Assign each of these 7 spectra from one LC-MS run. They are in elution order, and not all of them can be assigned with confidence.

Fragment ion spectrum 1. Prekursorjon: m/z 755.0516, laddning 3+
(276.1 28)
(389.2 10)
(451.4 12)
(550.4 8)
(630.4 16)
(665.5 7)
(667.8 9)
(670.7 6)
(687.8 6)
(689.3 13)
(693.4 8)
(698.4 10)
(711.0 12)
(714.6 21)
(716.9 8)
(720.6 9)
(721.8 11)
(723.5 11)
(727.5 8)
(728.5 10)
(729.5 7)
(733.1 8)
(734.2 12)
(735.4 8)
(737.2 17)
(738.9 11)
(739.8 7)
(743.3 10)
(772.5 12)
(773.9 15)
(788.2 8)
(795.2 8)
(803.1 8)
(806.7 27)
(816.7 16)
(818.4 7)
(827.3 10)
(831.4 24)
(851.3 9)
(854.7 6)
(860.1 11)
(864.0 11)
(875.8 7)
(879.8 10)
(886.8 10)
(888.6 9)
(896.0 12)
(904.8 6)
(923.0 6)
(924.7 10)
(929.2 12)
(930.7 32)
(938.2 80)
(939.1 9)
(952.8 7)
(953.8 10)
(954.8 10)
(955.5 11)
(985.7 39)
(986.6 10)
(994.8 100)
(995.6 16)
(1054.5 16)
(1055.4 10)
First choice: (tmtpro)-SLGPLGGGSQTWEGSGVLPC(cam) [0.90]
Modifications: a TMTpro tag on the N-terminus and carbamidomethylation on C20; Precursor mass error: +2.4 ppm; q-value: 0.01; From protein: Retinol-binding protein 3 (RBP3, P10745)
Annotated peaks: 994.8 is b18(2+); 938.2 is b17(2+); 985.7 is b18-H2O(2+); 276.1 is y2; 714.6 is b12-H2O(2+); 630.4 is b11(2+); 816.7 is b14(2+); 689.3 is y7; 772.5 is b5; 929.2 is b17-H2O(2+); 860.1 is b15(2+); 723.5 is b12(2+); 389.2 is y3; 888.6 is b16(2+); 788.2 is b13(2+); 818.4 is y8

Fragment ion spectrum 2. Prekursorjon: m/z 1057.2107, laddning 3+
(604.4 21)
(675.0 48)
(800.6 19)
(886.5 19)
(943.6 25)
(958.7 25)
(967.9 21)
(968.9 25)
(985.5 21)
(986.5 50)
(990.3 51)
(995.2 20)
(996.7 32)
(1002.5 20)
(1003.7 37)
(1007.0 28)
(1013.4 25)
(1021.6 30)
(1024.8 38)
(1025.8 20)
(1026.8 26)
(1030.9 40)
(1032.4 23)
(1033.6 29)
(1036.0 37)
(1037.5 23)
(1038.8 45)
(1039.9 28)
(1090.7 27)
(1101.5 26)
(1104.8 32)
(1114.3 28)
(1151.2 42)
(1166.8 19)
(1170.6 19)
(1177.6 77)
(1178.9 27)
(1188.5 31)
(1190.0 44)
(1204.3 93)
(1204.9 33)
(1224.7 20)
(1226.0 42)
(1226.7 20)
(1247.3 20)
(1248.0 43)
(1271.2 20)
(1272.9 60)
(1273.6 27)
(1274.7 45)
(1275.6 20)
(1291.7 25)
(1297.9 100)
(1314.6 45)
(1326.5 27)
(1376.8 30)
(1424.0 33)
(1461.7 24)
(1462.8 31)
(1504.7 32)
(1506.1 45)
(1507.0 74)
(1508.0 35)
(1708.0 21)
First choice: no reliable match

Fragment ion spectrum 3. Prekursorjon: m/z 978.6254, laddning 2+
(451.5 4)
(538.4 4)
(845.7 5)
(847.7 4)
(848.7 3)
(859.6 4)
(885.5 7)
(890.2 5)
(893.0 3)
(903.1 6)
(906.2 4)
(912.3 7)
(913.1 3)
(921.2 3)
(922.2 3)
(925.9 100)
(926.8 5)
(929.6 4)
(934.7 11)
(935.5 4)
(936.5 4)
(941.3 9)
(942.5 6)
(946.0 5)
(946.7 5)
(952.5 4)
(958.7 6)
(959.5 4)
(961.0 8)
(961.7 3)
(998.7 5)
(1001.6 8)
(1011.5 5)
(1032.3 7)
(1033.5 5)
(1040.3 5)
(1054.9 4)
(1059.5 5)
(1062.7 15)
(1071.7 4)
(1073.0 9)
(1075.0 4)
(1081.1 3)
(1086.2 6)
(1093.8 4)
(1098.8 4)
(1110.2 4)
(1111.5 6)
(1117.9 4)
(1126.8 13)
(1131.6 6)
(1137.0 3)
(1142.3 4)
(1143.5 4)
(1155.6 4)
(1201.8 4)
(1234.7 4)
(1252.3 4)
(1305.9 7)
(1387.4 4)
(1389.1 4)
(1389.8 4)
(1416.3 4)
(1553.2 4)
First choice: (tmtpro)-VLGTGLILYALSK(tmtpro) [0.90]
Modifications: a TMTpro tag on the N-terminus and a TMTpro tag on K13; Precursor mass error: +2.4 ppm; From protein: ATP synthase peripheral stalk subunit b, mitochondrial (ATP5PB, P24539)
Annotated peaks: 1305.9 is b10; 885.5 is y5; 958.7 is b7; 845.7 is b6; 998.7 is y6; 538.4 is y2; 959.5 is b7 isotope; 1071.7 is b8; 1234.7 is b9; 1093.8 is y7-H2O; 451.5 is y1; 1553.2 is y12

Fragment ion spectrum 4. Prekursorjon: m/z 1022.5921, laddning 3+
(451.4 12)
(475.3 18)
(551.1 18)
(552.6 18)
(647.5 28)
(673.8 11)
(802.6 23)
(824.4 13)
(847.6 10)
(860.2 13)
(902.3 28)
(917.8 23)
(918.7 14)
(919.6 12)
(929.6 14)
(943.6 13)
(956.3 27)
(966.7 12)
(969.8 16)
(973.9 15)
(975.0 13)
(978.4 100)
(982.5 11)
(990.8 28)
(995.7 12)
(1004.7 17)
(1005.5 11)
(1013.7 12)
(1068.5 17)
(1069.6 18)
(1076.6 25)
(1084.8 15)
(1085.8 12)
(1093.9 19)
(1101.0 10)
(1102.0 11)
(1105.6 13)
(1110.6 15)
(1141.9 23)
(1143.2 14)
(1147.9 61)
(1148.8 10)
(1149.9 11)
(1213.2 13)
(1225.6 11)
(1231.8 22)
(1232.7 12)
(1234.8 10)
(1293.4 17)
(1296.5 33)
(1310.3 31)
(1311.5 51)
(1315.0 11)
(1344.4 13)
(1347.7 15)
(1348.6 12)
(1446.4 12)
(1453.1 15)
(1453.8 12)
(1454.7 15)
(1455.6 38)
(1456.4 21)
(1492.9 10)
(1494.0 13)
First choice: (tmtpro)-GLPFQANAQDIINFFAPLK(tmtpro)PVR at M+1 [0.70]; (tmtpro)-GLPFQANAQ(deam)DIINFFAPLK(tmtpro)PVR [0.10]; (tmtpro)-GLPFQAN(deam)AQDIINFFAPLK(tmtpro)PVR [0.05]; another sequence or form [0.15]
From protein: G-rich sequence factor 1 (GRSF1, Q12849)
Annotated peaks (best match): 917.8 is y13(2+) or b14(2+); 1231.8 is y8; 475.3 is b2; 1084.8 is y7; 1347.7 is b19(2+); 860.2 is y12(2+); 1013.7 is y6; 995.7 is y6-H2O; 1085.8 is y7 isotope; 1232.7 is y8 isotope; 1492.9 is y10; 847.6 is b5

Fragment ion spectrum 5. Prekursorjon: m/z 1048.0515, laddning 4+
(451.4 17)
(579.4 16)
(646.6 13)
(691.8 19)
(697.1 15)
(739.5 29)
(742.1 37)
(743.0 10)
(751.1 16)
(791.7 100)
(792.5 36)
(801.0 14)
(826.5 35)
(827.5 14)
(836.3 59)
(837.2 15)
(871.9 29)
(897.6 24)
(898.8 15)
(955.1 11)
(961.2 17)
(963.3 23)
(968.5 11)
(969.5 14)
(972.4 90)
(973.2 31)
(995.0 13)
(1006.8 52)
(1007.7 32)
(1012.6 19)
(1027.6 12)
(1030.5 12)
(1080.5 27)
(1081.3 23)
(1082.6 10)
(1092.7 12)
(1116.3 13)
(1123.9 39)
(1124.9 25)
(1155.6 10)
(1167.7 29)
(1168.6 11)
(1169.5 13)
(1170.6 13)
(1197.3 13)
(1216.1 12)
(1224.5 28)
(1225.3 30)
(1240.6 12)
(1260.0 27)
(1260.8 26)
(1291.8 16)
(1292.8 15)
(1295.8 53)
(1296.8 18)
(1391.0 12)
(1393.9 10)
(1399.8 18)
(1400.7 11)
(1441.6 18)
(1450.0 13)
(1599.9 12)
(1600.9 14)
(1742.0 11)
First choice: (tmtpro)-TVFIQ(deam)EFTETVAANSSFSQSFAVTPILAASC(cam)QK(tmtpro) [0.35]; (tmtpro)-TVFIQEFTETVAAN(deam)SSFSQSFAVTPILAASC(cam)QK(tmtpro) [0.25]; (tmtpro)-TVFIQEFTETVAANSSFSQ(deam)SFAVTPILAASC(cam)QK(tmtpro) [0.10]; (tmtpro)-TVFIQEFTETVAANSSFSQSFAVTPILAASC(cam)QK(tmtpro) at M+1 [0.05]; another sequence or form [0.25]
Annotated peaks (best match): 1006.8 is y16(2+); 1123.9 is y18(2+); 826.5 is y4; 739.5 is y3; 1224.5 is y20(2+); 1260.0 is y21(2+); 1080.5 is y17(2+) or b17-H2O(2+); 897.6 is y5; 963.3 is y15(2+); 451.4 is y1; 1291.8 is y9; 579.4 is y2; 1292.8 is y9 isotope; 697.1 is y10(2+); 827.5 is y4 isotope; 1600.9 is b11; 646.6 is y9(2+); 1197.3 is b19(2+); 1450.0 is b24(2+); 1240.6 is b20(2+); 968.5 is y6

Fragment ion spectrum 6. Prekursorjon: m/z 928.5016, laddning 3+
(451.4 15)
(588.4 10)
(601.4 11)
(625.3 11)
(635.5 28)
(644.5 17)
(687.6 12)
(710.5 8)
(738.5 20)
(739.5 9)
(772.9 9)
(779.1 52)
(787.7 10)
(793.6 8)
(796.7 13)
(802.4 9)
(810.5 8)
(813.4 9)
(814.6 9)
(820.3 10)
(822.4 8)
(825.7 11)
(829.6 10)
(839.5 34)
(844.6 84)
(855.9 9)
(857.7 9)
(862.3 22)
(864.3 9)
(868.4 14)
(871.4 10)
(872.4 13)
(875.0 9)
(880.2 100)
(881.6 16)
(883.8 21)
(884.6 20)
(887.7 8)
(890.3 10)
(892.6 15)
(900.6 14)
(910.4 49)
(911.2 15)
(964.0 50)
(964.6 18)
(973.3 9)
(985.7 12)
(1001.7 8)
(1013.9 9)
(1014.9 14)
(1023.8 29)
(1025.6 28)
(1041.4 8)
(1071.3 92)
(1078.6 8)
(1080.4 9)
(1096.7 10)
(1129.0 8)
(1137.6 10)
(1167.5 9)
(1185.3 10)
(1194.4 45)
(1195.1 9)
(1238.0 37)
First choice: (tmtpro)-SPENVIETISSLLASVTLDLSQY [0.60]; another sequence or form [0.40]
Annotated peaks: 880.2 is b14(2+); 1071.3 is b18-H2O(2+); 844.6 is b13(2+); 779.1 is b12-H2O(2+); 964.0 is b16-H2O(2+); 1194.4 is b20(2+); 1238.0 is b21(2+); 839.5 is y7; 1023.8 is b17(2+); 1025.6 is y9; 738.5 is y6; 625.3 is y5; 1096.7 is y10; 1080.4 is b18(2+); 739.5 is y6 isotope; 973.3 is b16(2+); 1078.6 is y10-H2O

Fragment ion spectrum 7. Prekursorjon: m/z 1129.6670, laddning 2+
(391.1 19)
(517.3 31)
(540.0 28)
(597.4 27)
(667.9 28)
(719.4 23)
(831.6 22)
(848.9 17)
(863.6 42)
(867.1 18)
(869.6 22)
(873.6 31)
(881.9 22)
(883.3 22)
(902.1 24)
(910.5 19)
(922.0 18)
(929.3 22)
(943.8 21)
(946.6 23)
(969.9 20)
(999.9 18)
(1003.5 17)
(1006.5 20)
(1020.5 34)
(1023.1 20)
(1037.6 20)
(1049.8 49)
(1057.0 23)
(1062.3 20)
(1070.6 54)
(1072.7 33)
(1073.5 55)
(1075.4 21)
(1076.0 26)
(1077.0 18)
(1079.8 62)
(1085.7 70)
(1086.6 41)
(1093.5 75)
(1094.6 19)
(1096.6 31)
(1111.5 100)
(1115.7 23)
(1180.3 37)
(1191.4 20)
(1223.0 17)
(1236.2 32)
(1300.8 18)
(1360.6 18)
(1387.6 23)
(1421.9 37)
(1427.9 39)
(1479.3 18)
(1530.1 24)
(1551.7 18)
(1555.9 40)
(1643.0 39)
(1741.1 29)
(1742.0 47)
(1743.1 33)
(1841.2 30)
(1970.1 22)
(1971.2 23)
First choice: (tmtpro)-LVWQQLVDTAALVIDLR at M+1 [0.65]; another sequence or form [0.35]
Annotated peaks: 1742.0 is b13; 1086.6 is y10; 1643.0 is b12; 1072.7 is b6; 1743.1 is b13 isotope; 517.3 is b2; 1741.1 is y15; 597.4 is y5-H2O; 1971.2 is b15 isotope; 1970.1 is b15; 831.6 is b4

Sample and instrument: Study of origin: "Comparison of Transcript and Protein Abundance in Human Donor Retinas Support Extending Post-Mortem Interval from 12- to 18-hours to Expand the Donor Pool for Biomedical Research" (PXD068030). Organism: Homo sapiens. The sample: material: retina (macular punch inferior to fovea); mixed in multiplex: post-mortem interval 12 h and 18 h, 7 donors; fraction: high pH fraction 50% acetonitrile. The proteins underwent trypsin digestion. Acquisition details: instrument Orbitrap Eclipse, fragmentation CID. Fragment m/z values are accurate only to about 0.5.